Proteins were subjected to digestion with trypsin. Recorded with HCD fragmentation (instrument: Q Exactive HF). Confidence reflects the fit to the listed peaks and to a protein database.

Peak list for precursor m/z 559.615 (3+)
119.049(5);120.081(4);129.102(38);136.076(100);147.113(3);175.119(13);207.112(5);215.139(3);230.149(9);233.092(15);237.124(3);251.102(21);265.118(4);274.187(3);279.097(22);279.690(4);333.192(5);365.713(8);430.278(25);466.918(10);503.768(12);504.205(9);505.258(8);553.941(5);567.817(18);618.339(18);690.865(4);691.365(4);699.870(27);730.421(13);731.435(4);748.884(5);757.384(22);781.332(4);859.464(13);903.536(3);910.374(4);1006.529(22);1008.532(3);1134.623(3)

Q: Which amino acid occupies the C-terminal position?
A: Arginine (R).

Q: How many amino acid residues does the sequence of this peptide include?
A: The peptide is 14 residues long.

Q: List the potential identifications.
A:
#1 YDYTKFEGDKGVVR	very high, 99%

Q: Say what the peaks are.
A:
136.076 → imm Y
699.870 → y12++
430.278 → y4+
757.384 → y13++
1006.529 → y9+
279.097 → b2+
251.102 → a2+
618.339 → y11++
567.817 → y10++
859.464 → y8+
175.119 → y1+
730.421 → y7+
503.768 → y9++
466.918 → y12+++
230.149 → internal TK
505.258 → y13+++
365.713 → y7++
553.941 → p-NH3+++
279.690 → y5++
691.365 → y12-H2O++ M+1
690.865 → y12-H2O++
120.081 → imm F
265.118 → internal YT
1134.623 → y10+
274.187 → y2+
237.124 → internal YT-CO